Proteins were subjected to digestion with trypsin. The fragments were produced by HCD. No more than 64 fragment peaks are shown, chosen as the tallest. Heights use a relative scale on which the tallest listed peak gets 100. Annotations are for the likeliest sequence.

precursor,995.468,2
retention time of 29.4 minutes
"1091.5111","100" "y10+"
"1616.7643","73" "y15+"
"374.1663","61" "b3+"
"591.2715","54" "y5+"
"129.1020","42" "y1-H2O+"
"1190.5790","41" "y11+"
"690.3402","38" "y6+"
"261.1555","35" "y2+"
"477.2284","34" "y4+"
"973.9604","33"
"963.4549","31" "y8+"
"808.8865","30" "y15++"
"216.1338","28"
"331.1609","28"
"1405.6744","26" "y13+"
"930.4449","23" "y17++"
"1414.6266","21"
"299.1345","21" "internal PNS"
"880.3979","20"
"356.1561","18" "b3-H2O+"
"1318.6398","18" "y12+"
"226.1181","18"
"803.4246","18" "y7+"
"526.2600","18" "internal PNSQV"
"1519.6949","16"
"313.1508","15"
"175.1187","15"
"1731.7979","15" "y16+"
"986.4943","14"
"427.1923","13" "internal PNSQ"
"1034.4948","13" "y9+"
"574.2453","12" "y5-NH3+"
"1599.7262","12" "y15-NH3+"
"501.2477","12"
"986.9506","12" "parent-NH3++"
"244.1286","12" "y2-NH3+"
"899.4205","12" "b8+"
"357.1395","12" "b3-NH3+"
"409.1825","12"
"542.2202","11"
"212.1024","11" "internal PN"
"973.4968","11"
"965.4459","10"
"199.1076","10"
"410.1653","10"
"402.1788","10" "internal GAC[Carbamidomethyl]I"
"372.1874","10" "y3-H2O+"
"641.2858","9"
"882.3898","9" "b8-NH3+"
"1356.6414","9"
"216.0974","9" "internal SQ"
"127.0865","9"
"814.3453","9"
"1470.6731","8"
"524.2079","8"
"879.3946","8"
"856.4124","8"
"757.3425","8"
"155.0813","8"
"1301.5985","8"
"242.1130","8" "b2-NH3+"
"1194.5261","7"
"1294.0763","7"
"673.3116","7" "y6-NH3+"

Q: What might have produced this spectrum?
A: [Carbamyl]-SKDPNSQVGAC[Carbamidomethyl]IVNSENK
Probability: 0.99
Alternative assignments: none

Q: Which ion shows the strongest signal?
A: The identity of the m/z 1091.5111 peak is y10+: the last 10 residues (GACIVNSENK), charge 1+.